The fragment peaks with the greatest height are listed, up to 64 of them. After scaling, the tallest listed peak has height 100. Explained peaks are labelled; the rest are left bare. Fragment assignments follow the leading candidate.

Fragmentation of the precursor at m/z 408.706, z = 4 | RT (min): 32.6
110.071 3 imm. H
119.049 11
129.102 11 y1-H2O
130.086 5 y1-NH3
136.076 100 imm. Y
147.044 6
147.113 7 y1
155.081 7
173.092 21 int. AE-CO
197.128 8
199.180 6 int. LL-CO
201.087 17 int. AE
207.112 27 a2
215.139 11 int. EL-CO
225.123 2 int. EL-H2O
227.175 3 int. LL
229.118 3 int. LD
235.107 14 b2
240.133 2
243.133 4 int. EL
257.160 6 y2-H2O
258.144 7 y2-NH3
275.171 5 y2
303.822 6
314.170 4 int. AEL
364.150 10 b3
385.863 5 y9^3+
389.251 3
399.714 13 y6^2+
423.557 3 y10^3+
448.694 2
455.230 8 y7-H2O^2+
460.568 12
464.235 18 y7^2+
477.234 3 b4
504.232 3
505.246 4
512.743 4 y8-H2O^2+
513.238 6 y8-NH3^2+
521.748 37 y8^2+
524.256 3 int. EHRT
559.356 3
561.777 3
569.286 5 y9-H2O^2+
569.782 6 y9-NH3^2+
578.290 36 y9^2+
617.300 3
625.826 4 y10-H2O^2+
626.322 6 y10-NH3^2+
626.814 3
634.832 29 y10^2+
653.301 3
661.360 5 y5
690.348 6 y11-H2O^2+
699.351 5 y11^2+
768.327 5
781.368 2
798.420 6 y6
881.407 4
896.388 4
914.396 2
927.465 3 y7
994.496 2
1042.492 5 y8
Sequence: YAELLDEHRTEQK, 0.99
Mods: none; Explained intensity: 83%; Backbone bonds with an ion: 9 of 12; Precursor neutral mass: 1630.795 Da; Stretches of unproven order: Y1-A2, R9-E11

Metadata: The sample was obtained from Homo sapiens. Peptides were produced with trypsin as the protease. The spectra were recorded with HCD fragmentation.